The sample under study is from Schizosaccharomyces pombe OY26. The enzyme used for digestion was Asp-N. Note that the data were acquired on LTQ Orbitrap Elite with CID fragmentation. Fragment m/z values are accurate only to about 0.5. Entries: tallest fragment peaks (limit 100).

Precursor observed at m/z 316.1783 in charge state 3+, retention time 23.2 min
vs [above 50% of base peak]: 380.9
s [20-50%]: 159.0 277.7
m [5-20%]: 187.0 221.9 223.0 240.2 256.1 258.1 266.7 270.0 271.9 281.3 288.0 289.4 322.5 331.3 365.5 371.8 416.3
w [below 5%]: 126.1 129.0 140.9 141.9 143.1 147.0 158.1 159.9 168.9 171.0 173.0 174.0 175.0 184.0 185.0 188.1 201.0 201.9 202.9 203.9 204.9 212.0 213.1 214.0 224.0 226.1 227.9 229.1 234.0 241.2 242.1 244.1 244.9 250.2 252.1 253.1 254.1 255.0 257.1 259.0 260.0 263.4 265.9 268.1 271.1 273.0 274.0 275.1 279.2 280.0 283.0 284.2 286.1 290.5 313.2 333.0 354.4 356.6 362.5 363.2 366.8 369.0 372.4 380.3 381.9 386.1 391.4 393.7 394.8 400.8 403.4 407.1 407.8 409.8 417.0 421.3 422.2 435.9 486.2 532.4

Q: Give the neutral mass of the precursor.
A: Mass (neutral) 945.513 Da, computed as (m/z − 1.00728) × 3.

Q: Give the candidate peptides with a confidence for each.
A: DAVEKEKK (confident)

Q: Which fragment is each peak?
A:
275.1,y2
532.4,y4
380.9,y6 2+
416.3,y7 2+
277.7,y7 3+
187.0,b2
286.1,b3
371.8,y6-H2O 2+
159.0,a2
322.5,y5-H2O 2+ or y5-NH3 2+

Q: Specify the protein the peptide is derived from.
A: Putative G3BP-like protein (nxt3, O94260), residues 147 to 154.

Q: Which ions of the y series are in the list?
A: y2, y4, y6 and y7.

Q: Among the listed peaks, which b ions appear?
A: b2 and b3.

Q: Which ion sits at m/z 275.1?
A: Ion: y2. m/z: 275.1. Corresponds to the last 2 residues (KK), charge 1+.